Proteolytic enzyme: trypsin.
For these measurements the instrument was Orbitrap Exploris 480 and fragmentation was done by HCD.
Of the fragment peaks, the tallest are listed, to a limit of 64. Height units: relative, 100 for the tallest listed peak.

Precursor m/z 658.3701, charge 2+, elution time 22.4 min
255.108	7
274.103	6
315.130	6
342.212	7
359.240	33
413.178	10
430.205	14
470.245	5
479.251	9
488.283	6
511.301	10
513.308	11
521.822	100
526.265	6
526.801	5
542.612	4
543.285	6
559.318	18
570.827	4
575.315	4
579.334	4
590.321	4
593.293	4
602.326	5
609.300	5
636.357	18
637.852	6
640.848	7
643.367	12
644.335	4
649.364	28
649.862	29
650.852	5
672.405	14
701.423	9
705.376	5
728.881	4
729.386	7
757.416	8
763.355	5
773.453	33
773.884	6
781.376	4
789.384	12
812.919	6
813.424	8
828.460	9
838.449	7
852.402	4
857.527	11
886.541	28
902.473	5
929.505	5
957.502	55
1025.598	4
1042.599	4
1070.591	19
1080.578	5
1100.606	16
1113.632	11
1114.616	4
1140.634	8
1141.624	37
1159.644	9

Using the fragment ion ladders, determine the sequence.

The neutral mass of the precursor (m/z 658.3701, 2+) is 1314.726 Da.

For the y series, read from the C-terminus and start from water plus a proton (19.018):
y? 359.240: +340.222 = an unassigned stretch
y? 488.283: +129.043 = E
y? 559.318: +71.035 = A
y? 672.405: +113.087 = L/I
y? 773.453: +101.048 = T
y? 886.541: +113.088 = L/I
Intact peptide (MH+) less the final y ion: 429.19 = an unassigned stretch

b ladder, starting at 1.007 for a proton, read from the N-terminus:
b? 274.103: +273.096 = a gap that fits C(+57.02) + L/I, or S + W (order open)
b? 430.205: +156.102 = R
b? 543.285: +113.080 = L/I
b? 644.335: +101.050 = T
b? 757.416: +113.081 = L/I
b? 828.460: +71.044 = A
b? 957.502: +129.042 = E
b? 1070.591: +113.089 = L/I
b? 1141.624: +71.033 = A
Delta mass, final b ion to full peptide (MH+ minus water): 156.10 = R

Sequence with mass gaps: [gap 273.096]RLTLAELAR. Leu and Ile weigh the same, so both are written L.

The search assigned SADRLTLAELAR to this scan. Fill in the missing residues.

The gap of 273.096 is SAD, calculated 273.096.
Total: 1314.726 Da calculated, 1314.726 Da from the precursor.

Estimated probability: 0.99
Identified fragments:
- 274.10: b3
- 342.21: y3-17
- 359.24: y3
- 413.18: b4-17
- 430.21: b4
- 470.25: b9-18^2+
- 479.25: b9^2+
- 488.28: y4
- 513.31: y9-17^2+
- 521.82: y9^2+
- 526.27: b5-17
- 543.29: b5
- 559.32: y5
- 570.83: y10-17^2+
- 579.33: y10^2+
- 644.34: b6
- 649.36: precursor-18^2+
- 649.86: precursor-17^2+
- 672.41: y6
- 757.42: b7
- 773.45: y7
- 828.46: b8
- 886.54: y8
- 929.51: a9
- 957.50: b9
- 1025.60: y9-17
- 1070.59: b10
- 1113.63: a11
- 1140.63: y10-17
- 1141.62: b11
Another precursor seems to contribute: KSETFSTAADGQTQVEIHVLQGER [z=4] - b5 593.29, y5 602.33, b7 781.38, y7 838.45, y9 1080.58